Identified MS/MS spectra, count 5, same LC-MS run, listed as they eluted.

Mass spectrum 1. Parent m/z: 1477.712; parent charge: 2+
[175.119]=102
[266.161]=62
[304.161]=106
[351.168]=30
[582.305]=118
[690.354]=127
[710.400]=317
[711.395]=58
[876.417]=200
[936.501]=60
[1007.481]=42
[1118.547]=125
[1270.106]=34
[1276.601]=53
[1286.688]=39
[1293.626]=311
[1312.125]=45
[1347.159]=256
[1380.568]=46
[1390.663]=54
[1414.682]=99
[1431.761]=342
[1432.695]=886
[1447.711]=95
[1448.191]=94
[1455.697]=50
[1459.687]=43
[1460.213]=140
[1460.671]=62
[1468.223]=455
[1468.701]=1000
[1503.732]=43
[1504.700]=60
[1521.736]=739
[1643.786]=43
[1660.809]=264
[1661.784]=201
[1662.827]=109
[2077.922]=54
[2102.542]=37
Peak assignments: 175.12 [y1+ +R], 304.16 [y2+ +E], 690.35 [y5+ +TRE], 876.42 [y7+ +GE], 1118.55 [y9+ +LE], 1432.70 [y12+ +WGA], 1660.81 [y14+ +ID], 1347.16 [y23++], 582.31 [b5+], 710.40 [b6+ +K], 936.50 [b8+ +PE], 1293.63 [b11+ +NQD], 1521.74 [b13+ +ID], 1414.68 [y12-H2O+], 1643.79 [y14-NH3+], 1276.60 [b11-NH3+], 1503.73 [b13-H2O+], 1504.70 [b13-NH3+], 1468.70 [parent-NH3++], 266.16 [internal-HK]
What it could be:
1. YPALHKPENQDIDWGALEGETREER via the M+1 peak	90%

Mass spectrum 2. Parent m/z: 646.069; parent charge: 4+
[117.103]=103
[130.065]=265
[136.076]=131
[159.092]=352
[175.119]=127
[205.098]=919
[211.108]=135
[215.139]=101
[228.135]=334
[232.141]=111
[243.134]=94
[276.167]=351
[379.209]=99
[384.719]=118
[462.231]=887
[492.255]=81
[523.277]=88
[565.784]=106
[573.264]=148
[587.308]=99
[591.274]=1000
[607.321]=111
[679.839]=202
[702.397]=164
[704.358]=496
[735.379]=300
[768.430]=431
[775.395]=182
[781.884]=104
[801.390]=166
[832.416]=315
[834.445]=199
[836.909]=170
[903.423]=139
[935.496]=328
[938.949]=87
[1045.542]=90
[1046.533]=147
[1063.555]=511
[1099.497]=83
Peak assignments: 175.12 [y1+ +R], 276.17 [y2+ +T], 462.23 [y4+ +GE], 591.27 [y5+ +E], 704.36 [y6+ +L], 775.40 [y7+ +A], 832.42 [y8+ +G], 573.26 [y5-H2O+], 735.38 [b6-NH3+], 215.14 [internal-LE-CO], 243.13 [internal-LE], 492.26 [internal-HKPE], 136.08 [Imm-Y], 159.09 [Imm-W]
What it could be:
1. (+42.01)-YPALHKPENQDIDWGALEGETR	90%

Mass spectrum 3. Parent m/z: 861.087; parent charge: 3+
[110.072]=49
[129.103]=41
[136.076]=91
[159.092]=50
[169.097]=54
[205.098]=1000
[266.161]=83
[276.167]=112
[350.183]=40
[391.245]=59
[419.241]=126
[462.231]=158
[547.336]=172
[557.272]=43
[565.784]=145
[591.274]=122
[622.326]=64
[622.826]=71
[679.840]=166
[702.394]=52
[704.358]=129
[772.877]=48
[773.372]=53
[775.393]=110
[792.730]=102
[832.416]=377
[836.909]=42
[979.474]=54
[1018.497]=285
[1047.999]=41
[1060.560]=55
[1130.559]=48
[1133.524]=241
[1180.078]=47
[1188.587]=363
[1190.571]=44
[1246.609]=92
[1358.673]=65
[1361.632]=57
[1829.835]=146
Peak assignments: 276.17 [y2+ +TR], 462.23 [y4+ +GE], 591.27 [y5+ +E], 704.36 [y6+ +L], 775.39 [y7+ +A], 832.42 [y8+ +G], 1018.50 [y9+ +W], 1133.52 [y10+ +D], 1246.61 [y11+ +I], 1361.63 [y12+ +D], 1829.84 [y16+], 979.47 [y17++ +K], 1048.00 [y18++ +H], 1188.59 [y21++ +PAL], 792.73 [y21+++], 1180.08 [y21-NH3++], 773.37 [b13-H2O++], 169.10 [internal-PA], 266.16 [internal-HK], 419.24 [internal-PALH], 547.34 [internal-PALHK], 110.07 [Imm-H], 136.08 [Imm-Y], 159.09 [Imm-W]
What it could be:
1. (+42.01)-YPALHKPENQDIDWGALEGETR	99%

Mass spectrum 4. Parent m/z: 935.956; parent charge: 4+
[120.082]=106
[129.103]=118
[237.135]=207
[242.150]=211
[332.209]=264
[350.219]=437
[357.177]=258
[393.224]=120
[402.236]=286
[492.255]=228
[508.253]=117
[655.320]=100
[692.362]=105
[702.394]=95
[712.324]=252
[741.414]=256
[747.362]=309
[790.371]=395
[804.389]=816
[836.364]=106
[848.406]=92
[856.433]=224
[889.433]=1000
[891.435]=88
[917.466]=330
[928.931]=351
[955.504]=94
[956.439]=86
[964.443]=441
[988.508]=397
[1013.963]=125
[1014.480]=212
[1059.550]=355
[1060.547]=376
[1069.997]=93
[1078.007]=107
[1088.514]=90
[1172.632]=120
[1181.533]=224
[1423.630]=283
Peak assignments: 393.22 [y3+ +FAR], 508.25 [y4+ +D], 655.32 [y5+ +F], 889.43 [y7+ +PH], 1181.53 [y9+ +YE], 1423.63 [y12+ +GGQ], 712.32 [y12++], 790.37 [y14++ +GV], 928.93 [y16++ +NY], 964.44 [y17++ +A], 1013.96 [y18++ +V], 1078.01 [y19++ +Q], 242.15 [b2+ +IQ], 357.18 [b3+ +D], 741.41 [b7+], 856.43 [b8+ +D], 955.50 [b9+ +V], 120.08 [Imm-F]
What it could be:
1. IQDLTGLDVSTAEELQVANYGVGGQYEPHFDFAR via the M+1 peak	90%

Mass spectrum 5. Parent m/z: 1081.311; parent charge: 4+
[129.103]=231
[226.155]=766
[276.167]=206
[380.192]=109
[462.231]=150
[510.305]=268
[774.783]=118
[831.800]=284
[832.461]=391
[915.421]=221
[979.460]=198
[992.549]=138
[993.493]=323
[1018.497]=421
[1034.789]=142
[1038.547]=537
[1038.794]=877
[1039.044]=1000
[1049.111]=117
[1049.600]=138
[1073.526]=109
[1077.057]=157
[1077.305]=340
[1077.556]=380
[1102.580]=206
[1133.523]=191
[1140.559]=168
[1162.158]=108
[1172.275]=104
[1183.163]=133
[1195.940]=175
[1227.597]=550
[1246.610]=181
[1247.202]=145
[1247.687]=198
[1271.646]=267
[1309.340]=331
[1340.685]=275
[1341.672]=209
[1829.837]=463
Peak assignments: 276.17 [y2+ +TR], 462.23 [y4+ +GE], 1018.50 [y9+], 1133.52 [y10+ +D], 1246.61 [y11+ +I], 1829.84 [y16+], 915.42 [y16++], 979.46 [y17++ +K], 1195.94 [y31+++], 1271.65 [y33+++ +NL], 1309.34 [y34+++ +L], 1038.55 [y36++++ +PK], 510.31 [b5+], 1183.16 [b21++], 1247.20 [b22++ +K], 831.80 [b22+++], 380.19 [b4-NH3+], 1077.06 [parent-NH3++++], 1038.79 [y36++++ isotope], 1039.04 [y36++++ 2nd isotope], 1077.31 [parent-NH3++++ isotope], 1077.56 [parent-NH3++++ 2nd isotope]
What it could be:
1. GNPKLNLAFIANLFNRYPALHKPENQDIDWGALEGETR	90%

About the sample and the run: Material from Homo sapiens was analysed. enzyme=trypsin. MS2 fragmentation method: HCD.